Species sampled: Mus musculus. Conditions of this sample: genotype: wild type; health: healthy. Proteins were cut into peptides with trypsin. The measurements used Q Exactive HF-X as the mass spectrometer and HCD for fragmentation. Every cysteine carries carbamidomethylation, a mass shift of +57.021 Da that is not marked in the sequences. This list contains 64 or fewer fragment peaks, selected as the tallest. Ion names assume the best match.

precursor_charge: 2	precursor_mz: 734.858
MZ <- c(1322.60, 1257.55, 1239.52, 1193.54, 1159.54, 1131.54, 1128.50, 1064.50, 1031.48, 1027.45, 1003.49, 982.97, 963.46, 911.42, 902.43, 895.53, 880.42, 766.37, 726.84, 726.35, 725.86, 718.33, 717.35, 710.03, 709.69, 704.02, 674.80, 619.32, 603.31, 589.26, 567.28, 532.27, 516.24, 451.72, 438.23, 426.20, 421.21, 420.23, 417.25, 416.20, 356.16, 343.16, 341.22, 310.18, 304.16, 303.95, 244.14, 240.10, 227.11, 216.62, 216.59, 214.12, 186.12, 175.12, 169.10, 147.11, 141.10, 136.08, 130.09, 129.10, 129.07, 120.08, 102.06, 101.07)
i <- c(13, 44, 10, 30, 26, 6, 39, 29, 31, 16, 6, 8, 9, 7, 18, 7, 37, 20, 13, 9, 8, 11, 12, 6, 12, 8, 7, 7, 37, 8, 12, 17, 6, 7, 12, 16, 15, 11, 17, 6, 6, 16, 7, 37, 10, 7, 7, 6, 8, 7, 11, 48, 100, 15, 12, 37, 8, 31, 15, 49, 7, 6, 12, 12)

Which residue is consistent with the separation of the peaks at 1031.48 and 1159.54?
Subtraction gives 128.06, which matches the residue mass of glutamine (Q) (128.06).

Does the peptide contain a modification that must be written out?
No modification to report.

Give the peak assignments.
147.11 (y1 +K), 310.18 (y2 +Y), 438.23 (y3 +Q), 567.28 (y4 +E), 244.14 (b2 +SR), 619.32 (b5 +EVF), 416.20 (b7(2+) +DP), 902.43 (b8 +A), 451.72 (b8(2+)), 1031.48 (b9 +E), 516.24 (b9(2+)), 1159.54 (b10 +Q), 1322.60 (b11 +Y), 129.10 (y1-H2O), 130.09 (y1-NH3), 420.23 (y3-H2O), 421.21 (y3-NH3), 718.33 (y6-NH3), 227.11 (b2-NH3), 356.16 (b3-NH3), 1003.49 (a9), 1131.54 (a10), 725.86 (p-H2O(2+)), 726.35 (p-NH3(2+)), 426.20 (internal PAEQ), 589.26 (internal PAEQY), 101.07 (imm(Q)), 102.06 (imm(E)), 120.08 (imm(F)), 136.08 (imm(Y)), 726.84 (p-NH3(2+) M+1)

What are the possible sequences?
{"SREVFDPAEQYK": 0.99}
Another precursor seems to contribute: NVETM[Oxidation]NYADIER, charge 2, m/z 735.83; its peaks: 175.12 (y1), 214.12 (b2), 304.16 (y2), 343.16 (b3), 417.25 (y3), 532.27 (y4), 603.31 (y5), 766.37 (y6), 880.42 (y7), 1027.45 (y8), 1128.50 (y9), 1257.55 (y10)